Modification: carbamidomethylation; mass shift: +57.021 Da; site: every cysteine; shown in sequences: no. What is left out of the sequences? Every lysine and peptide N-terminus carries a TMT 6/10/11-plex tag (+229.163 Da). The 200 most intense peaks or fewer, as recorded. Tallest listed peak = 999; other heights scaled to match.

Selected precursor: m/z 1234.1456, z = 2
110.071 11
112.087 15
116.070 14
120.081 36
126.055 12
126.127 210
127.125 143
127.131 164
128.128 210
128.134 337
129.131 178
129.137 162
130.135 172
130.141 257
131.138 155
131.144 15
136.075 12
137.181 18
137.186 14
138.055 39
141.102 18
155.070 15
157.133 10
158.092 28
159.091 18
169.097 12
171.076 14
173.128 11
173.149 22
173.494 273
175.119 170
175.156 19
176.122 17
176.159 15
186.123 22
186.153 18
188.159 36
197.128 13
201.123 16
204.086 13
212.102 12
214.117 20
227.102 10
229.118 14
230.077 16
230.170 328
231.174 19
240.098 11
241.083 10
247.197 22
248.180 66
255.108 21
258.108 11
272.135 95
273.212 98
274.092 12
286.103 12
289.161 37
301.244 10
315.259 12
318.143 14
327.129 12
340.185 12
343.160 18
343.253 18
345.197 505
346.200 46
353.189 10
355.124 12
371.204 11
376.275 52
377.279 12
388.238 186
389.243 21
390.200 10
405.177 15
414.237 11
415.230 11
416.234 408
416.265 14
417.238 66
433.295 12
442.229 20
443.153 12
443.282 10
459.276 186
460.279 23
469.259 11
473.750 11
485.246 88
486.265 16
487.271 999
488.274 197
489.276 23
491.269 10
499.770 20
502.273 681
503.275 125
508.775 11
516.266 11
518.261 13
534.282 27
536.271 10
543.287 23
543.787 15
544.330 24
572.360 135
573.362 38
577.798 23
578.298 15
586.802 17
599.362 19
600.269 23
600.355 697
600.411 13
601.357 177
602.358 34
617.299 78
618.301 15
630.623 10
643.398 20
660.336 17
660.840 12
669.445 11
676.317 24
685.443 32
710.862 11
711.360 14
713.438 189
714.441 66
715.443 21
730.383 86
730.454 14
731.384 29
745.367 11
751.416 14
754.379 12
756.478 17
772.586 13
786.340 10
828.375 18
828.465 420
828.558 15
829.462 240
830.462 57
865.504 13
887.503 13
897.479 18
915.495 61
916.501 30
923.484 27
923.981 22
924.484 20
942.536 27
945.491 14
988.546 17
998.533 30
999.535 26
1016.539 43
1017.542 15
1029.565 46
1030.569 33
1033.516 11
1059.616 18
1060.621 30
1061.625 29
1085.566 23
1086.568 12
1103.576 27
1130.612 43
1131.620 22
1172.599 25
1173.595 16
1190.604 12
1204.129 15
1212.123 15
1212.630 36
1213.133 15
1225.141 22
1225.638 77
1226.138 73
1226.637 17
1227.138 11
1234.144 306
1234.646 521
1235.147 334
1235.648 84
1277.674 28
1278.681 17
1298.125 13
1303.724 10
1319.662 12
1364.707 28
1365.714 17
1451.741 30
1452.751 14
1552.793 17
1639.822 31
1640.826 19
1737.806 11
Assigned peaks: y1 at 175.119, y2 at 289.161, y4 at 502.273, y5 at 617.299, y6 at 730.383, y8 at 942.536, y9 at 1029.565, y10 at 1130.612, y11 at 1277.674, y12 at 1364.707, y13 at 1451.741, y14 at 1552.793, y15 at 1639.822, b1 at 345.197, b2 at 416.234, b3 at 487.271, b4 at 600.355, b5 at 713.438, b6 at 828.465, b7 at 915.495, b8 at 1016.539, b9 at 1103.576, b10 at 1190.604, y1-NH3 at 158.092, y2-NH3 at 272.135, y3-NH3 at 371.204, y4-NH3 at 485.246, y5-NH3 at 600.269, b3-H2O at 469.259, b7-H2O at 897.479, b8-H2O at 998.533, b9-H2O at 1085.566, b10-H2O at 1172.599, b11-H2O at 1319.662, a2 at 388.238, a3 at 459.276, a4 at 572.360, a5 at 685.443, a7 at 887.503, a8 at 988.546, prec-H2O(2+) at 1225.141, prec-NH3(2+) at 1225.638, prec(2+) at 1234.144, SL-CO internal at 173.128, NV-CO internal at 186.123, SL internal at 201.123, NV internal at 214.117, ID internal at 229.118, DN internal at 230.077, LDN internal at 343.160, VLDN internal at 442.229, immonium R-NH3 at 112.087, immonium F at 120.081, cleaved tag at 230.170, reporter at 126.127, reporter at 127.125, reporter at 127.131, reporter at 128.128, reporter at 128.134, reporter at 129.131, reporter at 129.137, reporter at 130.135, reporter at 130.141, reporter at 131.138, reporter at 131.144, y1 isotope at 176.122, cleaved tag isotope at 231.174, b1 isotope at 346.200, a2 isotope at 389.243, b2 isotope at 417.238, a3 isotope at 460.279, b3 isotope at 488.274, b3 2nd isotope at 489.276, y4 isotope at 503.275, a4 isotope at 573.362, b4 isotope at 601.357, b4 2nd isotope at 602.358, y5 isotope at 618.301, b5 isotope at 714.441, b5 2nd isotope at 715.443, y6 isotope at 731.384, b6 isotope at 829.462, b6 2nd isotope at 830.462, b7 isotope at 916.501, b8-H2O isotope at 999.535, b8 isotope at 1017.542, y9 isotope at 1030.569, b9-H2O isotope at 1086.568, y10 isotope at 1131.620, b10-H2O isotope at 1173.595, prec-NH3(2+) isotope at 1226.138, prec-NH3(2+) 2nd isotope at 1226.637, prec-NH3(2+) 3rd isotope at 1227.138, prec(2+) isotope at 1234.646, prec(2+) 2nd isotope at 1235.147, prec(2+) 3rd isotope at 1235.648, y11 isotope at 1278.681, y12 isotope at 1365.714, y13 isotope at 1452.751, y15 isotope at 1640.826
Assignment: DAAIIDSTSSFTSLVLDNVNR (99%)
Modifications: only the fixed ones; Error: -1.6 ppm; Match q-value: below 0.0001

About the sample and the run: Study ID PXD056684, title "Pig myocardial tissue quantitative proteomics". Sample organism: Sus scrofa domesticus. Myocardial proteins were digested with trypsin on 30K filters and labelled with TMT10plex. Peptides were separated on a 50 cm C18 nano-column with a 300 min gradient and analysed on an Orbitrap Fusion by DDA with HCD fragmentation. Sample conditions: strain: Large White; material: myocardial tissue. The digest was prepared with trypsin. Mass spectrometer Orbitrap Fusion, fragmentation HCD.